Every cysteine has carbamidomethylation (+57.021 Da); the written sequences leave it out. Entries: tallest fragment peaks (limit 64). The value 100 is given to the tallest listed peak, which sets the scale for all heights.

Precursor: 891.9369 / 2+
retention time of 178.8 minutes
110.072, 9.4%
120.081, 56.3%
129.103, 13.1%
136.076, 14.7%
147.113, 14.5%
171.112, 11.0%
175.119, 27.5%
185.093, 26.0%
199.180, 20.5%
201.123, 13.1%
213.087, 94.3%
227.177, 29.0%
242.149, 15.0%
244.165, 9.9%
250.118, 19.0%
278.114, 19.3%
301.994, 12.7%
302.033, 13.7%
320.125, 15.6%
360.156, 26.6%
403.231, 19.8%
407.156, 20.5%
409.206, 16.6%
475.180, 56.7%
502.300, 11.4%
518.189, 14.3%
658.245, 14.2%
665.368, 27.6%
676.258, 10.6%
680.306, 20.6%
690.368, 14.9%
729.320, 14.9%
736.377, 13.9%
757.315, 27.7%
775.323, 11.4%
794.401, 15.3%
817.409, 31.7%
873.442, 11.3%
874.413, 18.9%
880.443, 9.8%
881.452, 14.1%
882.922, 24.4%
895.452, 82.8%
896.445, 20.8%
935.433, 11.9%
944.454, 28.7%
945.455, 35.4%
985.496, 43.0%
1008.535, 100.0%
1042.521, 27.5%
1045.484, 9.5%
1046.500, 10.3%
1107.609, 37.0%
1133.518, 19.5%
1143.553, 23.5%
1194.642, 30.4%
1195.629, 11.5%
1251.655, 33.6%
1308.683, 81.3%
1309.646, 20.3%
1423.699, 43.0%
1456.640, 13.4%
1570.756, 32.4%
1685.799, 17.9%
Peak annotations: y1 = 175.119, y3 = 403.231, y4 = 502.300, y5 = 665.368, y6 = 794.401, y7 = 895.452, y8 = 1008.535, y9 = 1107.609, y10 = 1194.642, y11 = 1251.655, y12 = 1308.683, y13 = 1423.699, y14 = 1570.756, y15 = 1685.799, b2 = 213.087, b3 = 360.156, b4 = 475.180, b7 = 676.258, b8 = 775.323, b7-H2O = 658.245, b8-H2O = 757.315, a2 = 185.093, precursor-H2O++ = 882.922, int. FDG = 320.125, imm(F) = 120.081, imm(Y) = 136.076
Proposed sequence: PDFDGGSVITEYVVER
Chance of being right: 0.99
PTMs: none
Calculated monoisotopic mass: 1781.8472 Da
Precursor mass error: +6.8 ppm
Backbone bonds with an ion: 14 of 15
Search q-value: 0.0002
Organism: Homo sapiens
Precursor neutral mass: 1781.859 Da

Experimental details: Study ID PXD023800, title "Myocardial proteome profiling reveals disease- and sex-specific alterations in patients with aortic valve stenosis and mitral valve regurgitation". Sample source (organism): Homo sapiens. Sample conditions: run type: pooled QC; method: Q Exactive HF-X, label-free data-dependent acquisition, unfractionated. Proteolysis was carried out with trypsin. Spectra were acquired by HCD fragmentation.